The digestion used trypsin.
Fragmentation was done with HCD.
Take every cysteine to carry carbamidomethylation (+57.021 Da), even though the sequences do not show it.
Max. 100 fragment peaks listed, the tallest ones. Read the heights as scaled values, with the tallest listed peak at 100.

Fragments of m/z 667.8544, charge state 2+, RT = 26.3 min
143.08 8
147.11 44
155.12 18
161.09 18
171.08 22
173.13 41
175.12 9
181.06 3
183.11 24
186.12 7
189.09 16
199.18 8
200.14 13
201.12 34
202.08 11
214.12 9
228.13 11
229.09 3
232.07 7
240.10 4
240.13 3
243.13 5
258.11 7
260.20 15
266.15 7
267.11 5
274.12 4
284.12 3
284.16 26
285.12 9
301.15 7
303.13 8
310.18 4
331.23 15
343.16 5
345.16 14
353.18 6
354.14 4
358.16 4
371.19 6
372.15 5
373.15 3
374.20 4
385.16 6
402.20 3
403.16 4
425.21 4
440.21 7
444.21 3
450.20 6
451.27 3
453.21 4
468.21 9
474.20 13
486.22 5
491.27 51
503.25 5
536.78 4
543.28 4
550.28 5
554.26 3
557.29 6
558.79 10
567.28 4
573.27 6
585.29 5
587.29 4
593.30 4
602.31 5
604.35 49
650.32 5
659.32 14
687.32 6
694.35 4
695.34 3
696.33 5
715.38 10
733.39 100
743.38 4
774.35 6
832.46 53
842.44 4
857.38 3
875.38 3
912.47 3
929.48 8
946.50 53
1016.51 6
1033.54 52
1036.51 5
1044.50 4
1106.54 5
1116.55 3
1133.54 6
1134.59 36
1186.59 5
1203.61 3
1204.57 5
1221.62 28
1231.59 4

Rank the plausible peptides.
LSTSNVEICAIK (0.99)

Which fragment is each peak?
733.39 is y6 | 946.50 is y8 | 832.46 is y7 | 1033.54 is y9 | 491.27 is y4 | 604.35 is y5 | 147.11 is y1 | 173.13 is a2 | 1134.59 is y10 | 201.12 is b2 | 1221.62 is y11 | 284.16 is b3-H2O | 183.11 is b2-H2O | 171.08 is int ST-H2O | 161.09 is int ST-CO | 189.09 is int ST | 260.20 is y2 | 331.23 is y3 | 345.16 is int ICA | 474.20 is int EICA | 202.08 is int SN | 715.38 is y6-H2O | 558.79 is y10-H2O 2+ | 285.12 is int TSN-H2O | 214.12 is int NV | 303.13 is int TSN | 929.48 is y8-NH3 | 301.15 is int SNV | 186.12 is int NV-CO | 232.07 is int CA | 1016.51 is y9-NH3 | 371.19 is b4-H2O | 243.13 is int EI | 585.29 is b6-NH3 | 343.16 is int NVE | 503.25 is b5 | 486.22 is b5-NH3 | 602.31 is b6 | 403.16 is int EIC | 274.12 is int IC | 402.20 is int TSNV | 1203.61 is y11-H2O